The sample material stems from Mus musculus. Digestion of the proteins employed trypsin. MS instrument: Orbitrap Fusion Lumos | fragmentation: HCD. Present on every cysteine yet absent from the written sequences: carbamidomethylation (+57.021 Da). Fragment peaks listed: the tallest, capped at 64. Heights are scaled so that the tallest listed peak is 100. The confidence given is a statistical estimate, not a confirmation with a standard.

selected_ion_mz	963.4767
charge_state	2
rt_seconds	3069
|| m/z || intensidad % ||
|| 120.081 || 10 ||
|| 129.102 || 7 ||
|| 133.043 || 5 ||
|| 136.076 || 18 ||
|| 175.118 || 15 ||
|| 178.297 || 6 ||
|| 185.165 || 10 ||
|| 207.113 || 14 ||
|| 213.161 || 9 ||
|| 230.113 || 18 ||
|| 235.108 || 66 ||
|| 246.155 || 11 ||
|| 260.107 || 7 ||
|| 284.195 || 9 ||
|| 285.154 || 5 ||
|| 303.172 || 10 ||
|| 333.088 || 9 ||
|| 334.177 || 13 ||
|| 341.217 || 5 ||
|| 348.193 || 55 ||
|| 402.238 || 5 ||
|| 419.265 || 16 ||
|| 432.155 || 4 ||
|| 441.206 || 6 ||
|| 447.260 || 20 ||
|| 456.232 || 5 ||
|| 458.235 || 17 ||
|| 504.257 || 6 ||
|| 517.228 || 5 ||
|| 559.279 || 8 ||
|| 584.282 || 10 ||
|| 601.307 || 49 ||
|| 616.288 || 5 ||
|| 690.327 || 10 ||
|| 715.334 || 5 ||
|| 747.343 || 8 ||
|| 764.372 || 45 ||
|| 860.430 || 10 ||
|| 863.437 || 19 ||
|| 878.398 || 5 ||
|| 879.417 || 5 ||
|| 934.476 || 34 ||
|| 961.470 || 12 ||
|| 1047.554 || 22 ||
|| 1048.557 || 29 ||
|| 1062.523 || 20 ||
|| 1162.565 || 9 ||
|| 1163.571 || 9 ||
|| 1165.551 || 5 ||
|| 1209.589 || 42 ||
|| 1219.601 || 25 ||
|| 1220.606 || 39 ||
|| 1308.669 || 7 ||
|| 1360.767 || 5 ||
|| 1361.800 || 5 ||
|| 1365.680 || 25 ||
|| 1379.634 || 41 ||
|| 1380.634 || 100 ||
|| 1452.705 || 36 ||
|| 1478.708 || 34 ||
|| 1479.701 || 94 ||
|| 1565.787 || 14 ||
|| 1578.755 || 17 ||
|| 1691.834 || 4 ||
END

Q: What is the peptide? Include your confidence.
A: TAGMLSGVFTTGIMTPGER (confidence 0.99)

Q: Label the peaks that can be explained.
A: 1209.589: y11, 1452.705: y14, 1365.680: y13, 1062.523: y10, 230.113: b3, 458.235: y4, 175.118: y1, 1565.787: b16, 961.470: y9, 860.430: y8, 120.081: imm(F), 690.327: y6, 559.279: y5, 1308.669: y12, 260.107: internal AGM, 441.206: y4-17, 456.232: b5-18
Probably mixed in: YALVVCGDIAVYPSGNAR/2 at m/z 962.98, with 235.108: b2, 246.155: y2, 348.193: b3, 447.260: b4, 601.307: y6, 764.372: y7, 863.437: y8, 934.476: y9, 1047.554: y10, 1219.601: y12, 1379.634: y13, 1478.708: y14